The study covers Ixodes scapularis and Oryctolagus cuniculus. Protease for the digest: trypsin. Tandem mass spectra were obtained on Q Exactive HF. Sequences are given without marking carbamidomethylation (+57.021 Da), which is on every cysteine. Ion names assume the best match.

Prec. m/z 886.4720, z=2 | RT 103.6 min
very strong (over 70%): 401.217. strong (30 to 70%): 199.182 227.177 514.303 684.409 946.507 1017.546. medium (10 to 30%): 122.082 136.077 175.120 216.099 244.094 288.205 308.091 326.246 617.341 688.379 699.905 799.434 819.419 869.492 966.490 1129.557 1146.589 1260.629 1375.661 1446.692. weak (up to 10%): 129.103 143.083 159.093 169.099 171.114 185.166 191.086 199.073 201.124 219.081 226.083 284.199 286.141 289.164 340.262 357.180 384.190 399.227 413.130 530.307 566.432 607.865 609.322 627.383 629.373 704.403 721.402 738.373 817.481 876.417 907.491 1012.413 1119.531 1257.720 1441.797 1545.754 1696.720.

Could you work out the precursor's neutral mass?
Take the m/z, subtract 1.00728, multiply what remains by 2, and you get 1770.929 Da.

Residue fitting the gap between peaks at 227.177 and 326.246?
Measured gap 99.069 versus residue mass 99.068: a match to valine (V).

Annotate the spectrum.
171.114 [internal VA], 175.120 [y1], 199.182 [a2], 227.177 [b2], 284.199 [internal LVA], 286.141 [internal VAD], 326.246 [b3], 384.190 [y3-NH3], 399.227 [internal LVAD], 401.217 [y3], 514.303 [y4], 609.322 [b6-NH3], 627.383 [y5], 684.409 [y6], 738.373 [b7-NH3], 799.434 [y7], 946.507 [y8], 1017.546 [y9], 1129.557 [y10-NH3], 1146.589 [y10], 1260.629 [y11], 1375.661 [y12], 1446.692 [y13], 1545.754 [y14]

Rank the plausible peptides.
{"LLVADNEAFDGLLPER": "99%"}
Likely interfering peptide: NEIGWNIHCDEYYFMASQLNR (3+, m/z 887.40): 244.094 [b2], 289.164 [y2], 357.180 [b3], 530.307 [y4], 617.341 [y5], 688.379 [y6], 819.419 [y7], 966.490 [y8], 1696.720 [y13]